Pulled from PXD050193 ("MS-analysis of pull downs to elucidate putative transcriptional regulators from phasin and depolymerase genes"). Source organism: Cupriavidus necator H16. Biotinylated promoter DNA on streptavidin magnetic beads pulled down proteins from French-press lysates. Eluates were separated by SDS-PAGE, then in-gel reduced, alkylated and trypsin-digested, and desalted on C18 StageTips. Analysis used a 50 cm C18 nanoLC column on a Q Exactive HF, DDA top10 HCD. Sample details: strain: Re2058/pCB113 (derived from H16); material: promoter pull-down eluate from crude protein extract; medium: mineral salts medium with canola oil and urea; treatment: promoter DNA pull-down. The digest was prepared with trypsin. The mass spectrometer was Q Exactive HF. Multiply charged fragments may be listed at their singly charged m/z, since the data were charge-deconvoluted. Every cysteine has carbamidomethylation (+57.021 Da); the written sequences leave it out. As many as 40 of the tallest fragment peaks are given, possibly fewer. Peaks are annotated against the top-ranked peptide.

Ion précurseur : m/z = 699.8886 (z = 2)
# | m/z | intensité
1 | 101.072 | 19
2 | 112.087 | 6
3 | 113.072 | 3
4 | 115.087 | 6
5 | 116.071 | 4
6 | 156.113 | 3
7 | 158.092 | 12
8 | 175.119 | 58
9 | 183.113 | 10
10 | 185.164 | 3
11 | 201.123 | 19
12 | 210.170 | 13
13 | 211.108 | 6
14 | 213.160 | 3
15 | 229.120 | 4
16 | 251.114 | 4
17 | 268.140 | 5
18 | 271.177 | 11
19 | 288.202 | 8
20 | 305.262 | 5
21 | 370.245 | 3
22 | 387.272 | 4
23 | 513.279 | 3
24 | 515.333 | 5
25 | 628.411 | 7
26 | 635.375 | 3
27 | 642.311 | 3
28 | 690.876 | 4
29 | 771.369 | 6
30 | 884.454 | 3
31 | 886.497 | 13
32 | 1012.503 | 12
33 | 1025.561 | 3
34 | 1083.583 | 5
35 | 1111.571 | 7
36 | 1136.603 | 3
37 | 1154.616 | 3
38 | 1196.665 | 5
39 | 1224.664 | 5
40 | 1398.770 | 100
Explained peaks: 175.119: y1 | 288.202: y2 | 387.272: y3 | 515.333: y4 | 628.411: y5 | 886.497: y7 | 635.375: y10++ | 229.120: b2 | 513.279: b4 | 642.311: b5 | 771.369: b6 | 884.454: b7 | 1012.503: b8 | 1111.571: b9 | 1224.664: b10 | 158.092: y1-NH3 | 271.177: y2-NH3 | 370.245: y3-NH3 | 1025.561: y8-NH3 | 211.108: b2-H2O | 201.123: a2 | 1083.583: a9 | 1196.665: a10 | 690.876: precursor-H2O++ | 1398.770: precursor | 185.164: internal VL-CO | 213.160: internal VL | 101.072: imm(Q) | 112.087: imm(R-NH3)
Rank 1: EVQREELQVLR (0.99)
PTMs: none | Calculated monoisotopic mass: 1397.7627 Da | Source protein: Membrane protein involved in colicin uptake (H16_A1430, Q0KBQ6) | Neutral mass: 1397.763 Da | Order not fixed by the main ion series: Q3-R4